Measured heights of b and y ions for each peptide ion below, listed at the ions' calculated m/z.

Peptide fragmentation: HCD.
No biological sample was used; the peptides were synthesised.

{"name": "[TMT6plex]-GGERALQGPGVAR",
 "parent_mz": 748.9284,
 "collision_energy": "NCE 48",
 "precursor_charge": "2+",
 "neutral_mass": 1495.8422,
 "peaks": [[175.119, 999, "y1"], [246.156, 120, "y2"], [287.192, 100, "b1"], [344.213, 90, "b2"], [471.272, 40, "b7^2+"], [473.256, 170, "b3"], [499.299, 140, "y5"], [499.783, 80, "b8^2+"], [548.309, 80, "b9^2+"], [556.320, 150, "y6"], [576.820, 220, "b10^2+"], [577.325, 90, "y11^2+"], [629.357, 130, "b4"], [684.379, 170, "y7"], [797.463, 150, "y8"], [813.478, 80, "b6"], [868.500, 130, "y9"], [1152.632, 50, "b10"], [1322.738, 80, "b12"]]}

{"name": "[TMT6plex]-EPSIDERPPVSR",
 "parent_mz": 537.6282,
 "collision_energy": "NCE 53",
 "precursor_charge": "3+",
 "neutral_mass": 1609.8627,
 "peaks": [[175.119, 819, "y1"], [229.640, 110, "y4^2+"], [262.151, 160, "y2"], [278.166, 180, "y5^2+"], [356.217, 110, "y6^2+"], [359.213, 999, "b1"], [361.219, 110, "y3"], [420.738, 140, "y7^2+"], [456.266, 160, "b2"], [458.272, 539, "y4"], [528.780, 50, "b7^2+"], [543.298, 320, "b3"], [555.325, 589, "y5"], [656.382, 20, "b4"], [771.409, 90, "b5"]]}

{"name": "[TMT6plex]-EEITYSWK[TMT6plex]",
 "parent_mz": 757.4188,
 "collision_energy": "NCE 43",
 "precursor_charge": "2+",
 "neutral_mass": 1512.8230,
 "peaks": [[359.213, 589, "b1"], [376.276, 420, "y1"], [488.255, 999, "b2"], [562.355, 210, "y2"], [601.339, 340, "b3"], [649.387, 180, "y3"], [702.387, 280, "b4"], [812.450, 80, "y4"], [865.450, 90, "b5"], [913.498, 60, "y5"], [952.482, 70, "b6"], [1026.582, 20, "y6"], [1155.625, 10, "y7"]]}

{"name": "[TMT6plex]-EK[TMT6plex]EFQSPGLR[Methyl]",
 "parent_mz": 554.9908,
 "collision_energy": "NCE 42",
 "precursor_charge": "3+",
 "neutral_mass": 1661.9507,
 "peaks": [[189.135, 999, "y1"], [228.650, 30, "y4^2+"], [302.219, 40, "y2"], [358.739, 90, "b2^2+"], [359.213, 190, "b1"], [423.260, 450, "b3^2+"], [456.293, 380, "y4"], [496.794, 290, "b4^2+"], [543.325, 230, "y5"], [560.824, 529, "b5^2+"], [604.340, 460, "b6^2+"], [652.880, 200, "y9^2+"], [671.383, 150, "y6"], [681.377, 400, "b8^2+"], [737.919, 60, "b9^2+"], [818.452, 190, "y7"], [845.513, 40, "b3"], [947.495, 80, "y8"], [992.582, 30, "b4"], [1120.640, 40, "b5"], [1207.672, 20, "b6"]]}

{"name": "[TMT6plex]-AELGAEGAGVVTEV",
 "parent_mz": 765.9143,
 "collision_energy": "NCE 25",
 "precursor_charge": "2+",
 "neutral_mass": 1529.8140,
 "peaks": [[247.129, 207, "y2"], [348.177, 482, "y3"], [430.250, 52, "b2"], [447.245, 189, "y4"], [600.355, 34, "b4"], [603.335, 34, "y6"], [671.393, 103, "b5"], [800.435, 310, "b6"], [857.457, 121, "b7"], [928.494, 379, "b8"], [985.515, 912, "b9"], [1084.584, 999, "b10"], [1183.652, 740, "b11"], [1284.700, 138, "b12"]]}

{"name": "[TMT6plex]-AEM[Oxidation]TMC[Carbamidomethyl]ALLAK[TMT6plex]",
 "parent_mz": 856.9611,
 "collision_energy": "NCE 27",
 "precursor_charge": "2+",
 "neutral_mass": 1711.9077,
 "peaks": [[301.207, 320, "b1"], [376.276, 999, "y1"], [430.250, 529, "b2"], [447.313, 969, "y2"], [560.397, 529, "y3"], [577.285, 210, "b3"], [673.481, 220, "y4"], [744.518, 220, "y5"], [809.373, 240, "b5"], [904.549, 310, "y6"], [969.404, 240, "b6"], [1035.589, 320, "y7"], [1153.525, 340, "b8"], [1266.609, 370, "b9"], [1337.646, 290, "b10"]]}

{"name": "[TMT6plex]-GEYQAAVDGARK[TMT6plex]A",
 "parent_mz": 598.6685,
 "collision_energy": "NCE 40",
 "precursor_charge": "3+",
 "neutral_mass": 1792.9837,
 "peaks": [[287.192, 50, "b1"], [366.240, 999, "y5^2+"], [416.234, 180, "b2"], [447.313, 140, "y2"], [579.298, 160, "b3"], [707.356, 210, "b4"], [731.473, 90, "y5"], [778.393, 170, "b5"], [846.500, 40, "y6"], [849.430, 150, "b6"], [948.499, 50, "b7"], [1016.605, 40, "y8"], [1063.526, 160, "b8"], [1087.642, 30, "y9"]]}

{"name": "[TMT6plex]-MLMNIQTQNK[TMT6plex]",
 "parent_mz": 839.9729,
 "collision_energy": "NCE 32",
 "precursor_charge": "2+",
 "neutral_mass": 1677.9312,
 "peaks": [[361.211, 629, "b1"], [376.276, 320, "y1"], [474.295, 639, "b2"], [490.319, 370, "y2"], [605.335, 549, "b3"], [618.377, 340, "y3"], [832.462, 769, "b5"], [847.484, 999, "y5"], [960.521, 829, "b6"], [1061.568, 260, "b7"], [1074.610, 719, "y7"], [1189.627, 280, "b8"], [1205.651, 669, "y8"], [1303.670, 220, "b9"], [1318.735, 589, "y9"]]}

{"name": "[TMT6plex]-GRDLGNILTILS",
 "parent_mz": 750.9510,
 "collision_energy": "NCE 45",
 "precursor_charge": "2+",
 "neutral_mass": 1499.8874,
 "peaks": [[219.134, 75, "y2"], [287.192, 250, "b1"], [421.738, 999, "b6^2+"], [433.266, 12, "y4"], [443.293, 62, "b2"], [478.280, 475, "b7^2+"], [534.822, 375, "b8^2+"], [558.320, 75, "b3"], [585.346, 87, "b9^2+"], [728.425, 25, "b5"], [842.468, 425, "b6"], [955.552, 125, "b7"], [1068.636, 62, "b8"], [1169.684, 37, "b9"]]}

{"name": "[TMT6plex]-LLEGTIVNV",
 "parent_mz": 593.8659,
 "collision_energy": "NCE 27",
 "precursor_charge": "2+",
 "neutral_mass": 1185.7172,
 "peaks": [[118.086, 40, "y1"], [232.129, 629, "y2"], [331.198, 150, "y3"], [456.338, 30, "b2"], [585.381, 110, "b3"], [642.402, 60, "b4"], [743.450, 639, "b5"], [856.534, 999, "b6"], [955.603, 669, "b7"], [1069.646, 50, "b8"]]}

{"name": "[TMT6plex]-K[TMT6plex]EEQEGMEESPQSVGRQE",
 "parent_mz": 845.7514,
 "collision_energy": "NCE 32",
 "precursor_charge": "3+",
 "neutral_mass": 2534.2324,
 "peaks": [[148.060, 28, "y1"], [276.119, 97, "y2"], [294.218, 97, "b1^2+"], [358.739, 375, "b2^2+"], [402.204, 14, "y7^2+"], [423.260, 694, "b3^2+"], [432.220, 55, "y3"], [450.730, 389, "y8^2+"], [487.290, 500, "b4^2+"], [489.242, 611, "y4"], [494.246, 69, "y9^2+"], [551.811, 999, "b5^2+"], [580.322, 846, "b6^2+"], [587.428, 69, "b1"], [588.310, 180, "y5"], [645.842, 583, "b7^2+"], [675.342, 444, "y6"], [710.363, 846, "b8^2+"], [716.471, 42, "b2"], [774.884, 902, "b9^2+"], [803.401, 347, "y7"], [818.400, 721, "b10^2+"], [866.927, 14, "b11^2+"], [900.453, 777, "y8"], [930.956, 83, "b12^2+"], [973.572, 42, "b4"], [987.485, 402, "y9"], [1024.006, 14, "b14^2+"], [1102.615, 55, "b5"], [1116.528, 236, "y10"], [1159.636, 42, "b6"], [1245.571, 125, "y11"], [1290.676, 28, "b7"], [1376.611, 28, "y12"], [1419.719, 28, "b8"], [1433.633, 69, "y13"], [1548.762, 14, "b9"], [1635.794, 14, "b10"]]}

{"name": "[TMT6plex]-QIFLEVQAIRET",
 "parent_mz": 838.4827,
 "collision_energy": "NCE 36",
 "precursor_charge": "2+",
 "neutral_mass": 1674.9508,
 "peaks": [[120.066, 10, "y1"], [358.229, 999, "b1"], [405.209, 90, "y3"], [471.313, 529, "b2"], [518.293, 50, "y4"], [589.330, 100, "y5"], [618.381, 480, "b3"], [714.432, 310, "b10^2+"], [717.389, 110, "y6"], [731.465, 410, "b4"], [778.954, 200, "b11^2+"], [816.457, 559, "y7"], [860.508, 989, "b5"], [945.500, 270, "y8"], [959.576, 390, "b6"], [1058.584, 330, "y9"], [1087.635, 220, "b7"], [1158.672, 200, "b8"], [1205.652, 699, "y10"], [1271.756, 70, "b9"], [1318.737, 619, "y11"]]}

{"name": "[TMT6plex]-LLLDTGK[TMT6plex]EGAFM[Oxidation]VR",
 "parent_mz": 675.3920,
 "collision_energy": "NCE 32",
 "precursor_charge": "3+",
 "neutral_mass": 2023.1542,
 "peaks": [[175.119, 347, "y1"], [274.187, 61, "y2"], [343.254, 377, "b1"], [421.223, 10, "y3"], [456.338, 245, "b2"], [568.291, 20, "y4"], [569.422, 143, "b3"], [591.829, 10, "y8^2+"], [600.392, 204, "b7^2+"], [620.339, 51, "y9^2+"], [664.913, 357, "b8^2+"], [670.863, 999, "y10^2+"], [684.449, 968, "b4"], [693.424, 153, "b9^2+"], [696.350, 224, "y6"], [728.377, 112, "y11^2+"], [728.942, 459, "b10^2+"], [784.919, 204, "y12^2+"], [802.477, 398, "b11^2+"], [825.392, 31, "y7"], [841.461, 296, "y13^2+"], [875.994, 255, "b12^2+"], [925.529, 194, "b13^2+"]]}